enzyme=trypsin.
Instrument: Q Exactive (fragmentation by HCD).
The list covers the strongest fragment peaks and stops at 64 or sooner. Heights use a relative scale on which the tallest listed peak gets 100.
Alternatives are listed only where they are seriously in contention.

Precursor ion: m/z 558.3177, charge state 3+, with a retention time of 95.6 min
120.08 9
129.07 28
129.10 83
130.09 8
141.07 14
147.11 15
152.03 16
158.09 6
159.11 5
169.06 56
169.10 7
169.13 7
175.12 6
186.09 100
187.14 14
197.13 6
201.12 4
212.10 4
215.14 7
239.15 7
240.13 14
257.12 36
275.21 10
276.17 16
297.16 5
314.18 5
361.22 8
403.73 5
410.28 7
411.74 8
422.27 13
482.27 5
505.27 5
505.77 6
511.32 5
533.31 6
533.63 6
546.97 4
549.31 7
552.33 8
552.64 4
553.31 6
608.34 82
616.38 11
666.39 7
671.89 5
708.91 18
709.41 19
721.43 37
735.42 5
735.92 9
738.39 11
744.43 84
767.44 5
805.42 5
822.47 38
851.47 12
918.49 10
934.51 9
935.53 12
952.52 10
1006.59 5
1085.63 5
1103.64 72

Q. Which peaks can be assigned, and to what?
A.
* 147.11 = y1+ +K
* 275.21 = y2+ +K
* 422.27 = y3+ +F
* 608.34 = y5+ +GE
* 721.43 = y6+ +I
* 361.22 = y6++
* 822.47 = y7+ +T
* 411.74 = y7++
* 1006.59 = y9+ +AL
* 1103.64 = y10+ +P
* 552.33 = y10++
* 616.38 = y11++ +K
* 708.91 = y13++ +GQ
* 744.43 = y14++ +A
* 186.09 = b2+ +GQ
* 257.12 = b3+ +A
* 738.39 = b8+
* 851.47 = b9+ +L
* 952.52 = b10+ +T
* 533.31 = b11++ +I
* 129.10 = y1-H2O+
* 130.09 = y1-NH3+
* 1085.63 = y10-H2O+
* 671.89 = y12-NH3++
* 735.42 = y14-H2O++
* 735.92 = y14-NH3++
* 169.06 = b2-NH3+
* 934.51 = b10-H2O+
* 158.09 = a2+
* 552.64 = precursor-NH3+++
* 129.07 = int(AG)
* 169.10 = int(PA)
* 187.14 = int(LT-CO)
* 197.13 = int(LT-H2O)
* 215.14 = int(LT)
* 276.17 = int(FK)
* 314.18 = int(GQK)
* 410.28 = int(KPAL)
* 120.08 = immonium F
* 709.41 = y13++ isotope

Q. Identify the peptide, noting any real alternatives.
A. {"GQAGQKPALTIGEFKK": "99%"}

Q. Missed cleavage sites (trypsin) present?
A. 1 left uncut: after K15.

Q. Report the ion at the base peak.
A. m/z 186.09 is assigned as b2+, that is, the first 2 residues (GQ), charge 1+.

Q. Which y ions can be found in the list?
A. y1, y2, y3, y5, y6, y7, y9, y10, y11, y13 and y14.